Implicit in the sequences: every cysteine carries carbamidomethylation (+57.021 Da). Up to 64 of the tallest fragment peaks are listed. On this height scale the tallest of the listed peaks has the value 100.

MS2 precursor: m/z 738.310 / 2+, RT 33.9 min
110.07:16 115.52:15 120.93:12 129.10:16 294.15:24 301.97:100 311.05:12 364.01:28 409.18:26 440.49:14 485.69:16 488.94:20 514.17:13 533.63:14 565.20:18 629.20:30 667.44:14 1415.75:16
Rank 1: HM(ox)NDDPELVDM(ox)K 0.90
PTMs: oxidation on M2 and oxidation on M11
Formula: C59H94N16O24S2
Calculated mass: 1474.6068 Da
Intensity explained: 35%
Bond coverage: 4 of 11
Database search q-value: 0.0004
Measured neutral mass: 1474.605 Da
Order taken from the database: H1-D4, P6-V9, M11-K12
Assignments: 294.15 (y2) | 409.18 (y3) | 514.17 (b4) | 629.20 (b5) | 129.10 (y1-H2O) | 565.20 (b5-CH4SO) | 110.07 (immonium H)

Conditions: Sampled organism(s): Arabidopsis thaliana. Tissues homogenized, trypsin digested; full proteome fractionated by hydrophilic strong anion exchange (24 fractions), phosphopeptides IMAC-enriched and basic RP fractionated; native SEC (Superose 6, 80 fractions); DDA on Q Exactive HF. Sample conditions: strain: Columbia-0; genotype: wild type. Digestion enzyme: trypsin. Precursors were fragmented using HCD; instrument: Q Exactive HF.